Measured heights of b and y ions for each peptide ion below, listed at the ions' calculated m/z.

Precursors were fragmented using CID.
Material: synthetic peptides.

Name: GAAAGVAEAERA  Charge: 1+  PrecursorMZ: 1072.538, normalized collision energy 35
mz:328.162 | rel_int:3 | ion:b5,
mz:375.199 | rel_int:8 | ion:y3,
mz:427.230 | rel_int:6 | ion:b6,
mz:446.236 | rel_int:51 | ion:y4,
mz:498.267 | rel_int:6 | ion:b7,
mz:575.278 | rel_int:8 | ion:y5,
mz:627.310 | rel_int:12 | ion:b8,
mz:646.315 | rel_int:8 | ion:y6,
mz:698.347 | rel_int:10 | ion:b9,
mz:745.384 | rel_int:7 | ion:y7,
mz:802.405 | rel_int:19 | ion:y8,
mz:827.389 | rel_int:10 | ion:b10,
mz:873.442 | rel_int:18 | ion:y9,
mz:944.480 | rel_int:18 | ion:y10,
mz:983.490 | rel_int:100 | ion:b11,
mz:1015.517 | rel_int:6 | ion:y11

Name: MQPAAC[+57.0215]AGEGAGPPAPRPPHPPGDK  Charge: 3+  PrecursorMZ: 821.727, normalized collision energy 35
mz:260.106 | rel_int:3 | ion:b2,
mz:513.267 | rel_int:2 | ion:y5,
mz:549.296 | rel_int:2 | ion:y10 2+,
mz:681.867 | rel_int:2 | ion:y13 2+,
mz:710.378 | rel_int:3 | ion:y14 2+,
mz:774.408 | rel_int:2 | ion:y16 2+,
mz:810.375 | rel_int:4 | ion:b17 2+,
mz:858.901 | rel_int:1 | ion:b18 2+,
mz:867.440 | rel_int:3 | ion:y18 2+,
mz:902.958 | rel_int:4 | ion:y19 2+,
mz:975.957 | rel_int:3 | ion:b20 2+,
mz:982.973 | rel_int:6 | ion:y20 2+,
mz:1018.492 | rel_int:5 | ion:y21 2+,
mz:1054.010 | rel_int:1 | ion:y22 2+,
mz:1102.537 | rel_int:100 | ion:y23 2+

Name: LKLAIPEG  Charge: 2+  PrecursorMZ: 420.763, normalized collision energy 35
mz:205.082 | rel_int:2 | ion:y2,
mz:242.186 | rel_int:8 | ion:b2,
mz:302.135 | rel_int:100 | ion:y3,
mz:318.726 | rel_int:2 | ion:b6 2+,
mz:355.270 | rel_int:2 | ion:b3,
mz:364.221 | rel_int:1 | ion:y7 2+,
mz:383.247 | rel_int:34 | ion:b7 2+,
mz:415.219 | rel_int:12 | ion:y4,
mz:426.307 | rel_int:14 | ion:b4,
mz:539.392 | rel_int:84 | ion:b5,
mz:599.340 | rel_int:8 | ion:y6,
mz:636.444 | rel_int:3 | ion:b6,
mz:765.487 | rel_int:1 | ion:b7

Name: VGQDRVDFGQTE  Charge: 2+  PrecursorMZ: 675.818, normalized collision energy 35
mz:249.108 | rel_int:35 | ion:y2,
mz:285.156 | rel_int:2 | ion:b3,
mz:377.167 | rel_int:3 | ion:y3,
mz:400.183 | rel_int:6 | ion:b4,
mz:434.188 | rel_int:13 | ion:y4,
mz:487.738 | rel_int:3 | ion:b9 2+,
mz:533.744 | rel_int:1 | ion:y9 2+,
mz:551.767 | rel_int:40 | ion:b10 2+,
mz:556.284 | rel_int:16 | ion:b5,
mz:581.257 | rel_int:32 | ion:y5,
mz:597.773 | rel_int:6 | ion:y10 2+,
mz:602.291 | rel_int:100 | ion:b11 2+,
mz:626.284 | rel_int:5 | ion:y11 2+,
mz:655.352 | rel_int:27 | ion:b6,
mz:696.284 | rel_int:10 | ion:y6,
mz:770.379 | rel_int:72 | ion:b7,
mz:795.352 | rel_int:8 | ion:y7,
mz:917.448 | rel_int:83 | ion:b8,
mz:951.453 | rel_int:7 | ion:y8,
mz:974.469 | rel_int:22 | ion:b9,
mz:1066.480 | rel_int:6 | ion:y9,
mz:1102.528 | rel_int:97 | ion:b10,
mz:1194.539 | rel_int:3 | ion:y10,
mz:1203.575 | rel_int:3 | ion:b11

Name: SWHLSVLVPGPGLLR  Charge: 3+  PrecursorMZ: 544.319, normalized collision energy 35
mz:278.184 | rel_int:5 | ion:y5 2+,
mz:355.685 | rel_int:100 | ion:b6 2+,
mz:404.756 | rel_int:7 | ion:y8 2+,
mz:412.227 | rel_int:3 | ion:b7 2+,
mz:461.761 | rel_int:64 | ion:b8 2+,
mz:510.287 | rel_int:3 | ion:b9 2+,
mz:510.832 | rel_int:3 | ion:y10 2+,
mz:524.262 | rel_int:1 | ion:b4,
mz:555.361 | rel_int:7 | ion:y5,
mz:612.383 | rel_int:5 | ion:y6,
mz:709.436 | rel_int:70 | ion:y7,
mz:710.362 | rel_int:28 | ion:b6,
mz:823.446 | rel_int:12 | ion:b7,
mz:922.515 | rel_int:43 | ion:b8

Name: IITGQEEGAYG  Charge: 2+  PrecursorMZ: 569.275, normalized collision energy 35
mz:227.175 | rel_int:1 | ion:b2,
mz:239.103 | rel_int:30 | ion:y2,
mz:328.223 | rel_int:4 | ion:b3,
mz:367.161 | rel_int:5 | ion:y4,
mz:496.204 | rel_int:8 | ion:y5,
mz:513.303 | rel_int:15 | ion:b5,
mz:625.246 | rel_int:17 | ion:y6,
mz:642.346 | rel_int:8 | ion:b6,
mz:771.388 | rel_int:10 | ion:b7,
mz:810.326 | rel_int:5 | ion:y8,
mz:828.410 | rel_int:2 | ion:b8,
mz:899.447 | rel_int:100 | ion:b9,
mz:911.374 | rel_int:2 | ion:y9

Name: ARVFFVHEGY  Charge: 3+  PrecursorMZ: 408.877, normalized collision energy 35
mz:182.081 | rel_int:40 | ion:y1,
mz:228.146 | rel_int:100 | ion:b2,
mz:302.640 | rel_int:5 | ion:y5 2+,
mz:311.179 | rel_int:25 | ion:b5 2+,
mz:360.713 | rel_int:10 | ion:b6 2+,
mz:376.174 | rel_int:20 | ion:y6 2+,
mz:429.243 | rel_int:10 | ion:b7 2+,
mz:474.282 | rel_int:20 | ion:b4,
mz:493.764 | rel_int:10 | ion:b8 2+,
mz:505.204 | rel_int:10 | ion:y4,
mz:522.275 | rel_int:70 | ion:b9 2+,
mz:604.273 | rel_int:35 | ion:y5,
mz:621.351 | rel_int:5 | ion:b5,
mz:751.341 | rel_int:10 | ion:y6

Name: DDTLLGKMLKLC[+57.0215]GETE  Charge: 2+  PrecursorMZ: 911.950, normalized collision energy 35
mz:332.109 | rel_int:23 | ion:b3,
mz:378.151 | rel_int:1 | ion:y3,
mz:435.172 | rel_int:3 | ion:y4,
mz:437.721 | rel_int:2 | ion:b8 2+,
mz:445.193 | rel_int:28 | ion:b4,
mz:475.237 | rel_int:2 | ion:y8 2+,
mz:494.263 | rel_int:3 | ion:b9 2+,
mz:540.757 | rel_int:14 | ion:y9 2+,
mz:558.277 | rel_int:35 | ion:b5,
mz:595.203 | rel_int:32 | ion:y5,
mz:604.804 | rel_int:2 | ion:y10 2+,
mz:615.298 | rel_int:15 | ion:b6,
mz:633.315 | rel_int:12 | ion:y11 2+,
mz:689.857 | rel_int:39 | ion:y12 2+,
mz:694.867 | rel_int:7 | ion:b12 2+,
mz:708.287 | rel_int:34 | ion:y6,
mz:723.378 | rel_int:10 | ion:b13 2+,
mz:743.393 | rel_int:17 | ion:b7,
mz:746.399 | rel_int:20 | ion:y13 2+,
mz:787.899 | rel_int:28 | ion:b14 2+,
mz:796.923 | rel_int:83 | ion:y14 2+,
mz:836.382 | rel_int:100 | ion:y7,
mz:838.423 | rel_int:79 | ion:b15 2+,
mz:854.436 | rel_int:79 | ion:y15 2+,
mz:874.434 | rel_int:63 | ion:b8

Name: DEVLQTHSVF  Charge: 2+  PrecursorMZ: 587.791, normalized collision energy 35
mz:166.086 | rel_int:5 | ion:y1,
mz:245.077 | rel_int:14 | ion:b2,
mz:265.155 | rel_int:1 | ion:y2,
mz:344.145 | rel_int:16 | ion:b3,
mz:412.201 | rel_int:1 | ion:b7 2+,
mz:455.717 | rel_int:4 | ion:b8 2+,
mz:457.229 | rel_int:11 | ion:b4,
mz:465.756 | rel_int:5 | ion:y8 2+,
mz:489.246 | rel_int:4 | ion:y4,
mz:505.251 | rel_int:84 | ion:b9 2+,
mz:686.336 | rel_int:2 | ion:b6,
mz:718.352 | rel_int:12 | ion:y6,
mz:823.394 | rel_int:4 | ion:b7,
mz:831.436 | rel_int:16 | ion:y7,
mz:910.427 | rel_int:7 | ion:b8,
mz:930.504 | rel_int:8 | ion:y8,
mz:1009.495 | rel_int:100 | ion:b9